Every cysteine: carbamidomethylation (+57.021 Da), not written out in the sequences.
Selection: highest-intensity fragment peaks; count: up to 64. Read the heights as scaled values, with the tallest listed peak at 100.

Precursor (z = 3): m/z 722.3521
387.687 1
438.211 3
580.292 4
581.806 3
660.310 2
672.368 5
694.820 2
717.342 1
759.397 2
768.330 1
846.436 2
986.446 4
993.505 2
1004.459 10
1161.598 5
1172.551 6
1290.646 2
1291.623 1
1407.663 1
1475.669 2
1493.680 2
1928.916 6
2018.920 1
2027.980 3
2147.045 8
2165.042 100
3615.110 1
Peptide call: HVTQNHGTEPAFSSPLNSNK (0.99)
Modified residues: none; Error: +2.2 ppm; Residues whose order the peaks leave open: T3-N5, P10-A11, P15-N19
Interpreted peaks:
  672.368 y6
  759.397 y7
  846.436 y8
  993.505 y9
  1161.598 y11
  1290.646 y12
  1928.916 y18
  2027.980 y19
  580.292 b5
  717.342 b6
  387.687 b7++
  438.211 b8++
  1004.459 b9
  1172.551 b11
  660.310 b12++
  1493.680 b14
  2018.920 b19
  986.446 b9-H2O
  694.820 b13-H2O++
  1475.669 b14-H2O
  2165.042 parent

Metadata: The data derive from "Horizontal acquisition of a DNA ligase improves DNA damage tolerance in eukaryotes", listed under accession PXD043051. Taxonomy: Adineta vaga. The digesting enzyme was trypsin. MS instrument: timsTOF Pro.